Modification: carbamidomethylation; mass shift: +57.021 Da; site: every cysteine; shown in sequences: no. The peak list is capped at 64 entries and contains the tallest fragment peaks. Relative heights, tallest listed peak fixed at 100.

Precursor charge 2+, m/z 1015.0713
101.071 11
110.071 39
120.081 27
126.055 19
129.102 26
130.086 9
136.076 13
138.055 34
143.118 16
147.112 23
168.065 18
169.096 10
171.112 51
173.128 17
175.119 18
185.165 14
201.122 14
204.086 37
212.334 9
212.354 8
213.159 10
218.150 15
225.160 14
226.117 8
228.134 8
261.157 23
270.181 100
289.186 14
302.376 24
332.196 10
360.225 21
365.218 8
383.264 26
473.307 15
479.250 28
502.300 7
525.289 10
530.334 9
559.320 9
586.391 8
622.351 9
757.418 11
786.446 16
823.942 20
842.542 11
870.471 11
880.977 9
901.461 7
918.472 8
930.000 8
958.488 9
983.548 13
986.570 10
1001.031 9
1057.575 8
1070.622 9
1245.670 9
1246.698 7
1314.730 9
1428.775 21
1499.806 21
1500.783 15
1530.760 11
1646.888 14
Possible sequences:
1. AVVIFANDEDIKQILAAAK [confident, 99%]
Modified residues: none | Calculated mass: 2028.1255 Da | Mass error: +1.2 ppm | Explained intensity: 51% | Bonds covered: 13 of 18 | Neutral mass: 2028.128 Da | Residues whose order the peaks leave open: A1-V2, D8-I11, K12-Q13
Labelled peaks:
101.071 11 immonium Q
110.071 39 unknown
120.081 27 immonium F
126.055 19 unknown
129.102 26 y1-H2O
130.086 9 y1-NH3
136.076 13 unknown
138.055 34 unknown
143.118 16 a2
147.112 23 y1
168.065 18 unknown
169.096 10 unknown
171.112 51 b2
173.128 17 unknown
175.119 18 unknown
185.165 14 int(VI-CO)
201.122 14 y2-NH3
204.086 37 unknown
212.334 9 unknown
212.354 8 unknown
213.159 10 int(VI)
218.150 15 y2
225.160 14 unknown
226.117 8 unknown
228.134 8 unknown
261.157 23 int(IF)
270.181 100 b3
289.186 14 y3
302.376 24 unknown
332.196 10 int(IFA)
360.225 21 y4
365.218 8 unknown
383.264 26 b4
473.307 15 y5
479.250 28 unknown
502.300 7 unknown
525.289 10 unknown
530.334 9 b5
559.320 9 unknown
586.391 8 y6
622.351 9 unknown
757.418 11 unknown
786.446 16 unknown
823.942 20 y15 2+
842.542 11 y8
870.471 11 unknown
880.977 9 unknown
901.461 7 unknown
918.472 8 unknown
930.000 8 unknown
958.488 9 unknown
983.548 13 unknown
986.570 10 unknown
1001.031 9 unknown
1057.575 8 unknown
1070.622 9 unknown
1245.670 9 unknown
1246.698 7 unknown
1314.730 9 y12
1428.775 21 y13
1499.806 21 y14
1500.783 15 unknown
1530.760 11 unknown
1646.888 14 y15

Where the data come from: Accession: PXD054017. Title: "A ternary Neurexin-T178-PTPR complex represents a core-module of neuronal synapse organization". Species in the dataset: Mus musculus and Rattus norvegicus. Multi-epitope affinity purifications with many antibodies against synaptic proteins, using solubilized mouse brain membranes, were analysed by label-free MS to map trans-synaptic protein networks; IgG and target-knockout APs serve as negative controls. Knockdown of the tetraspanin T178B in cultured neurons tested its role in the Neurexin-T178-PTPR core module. Proteolysis was carried out with trypsin. The method of fragmentation was HCD.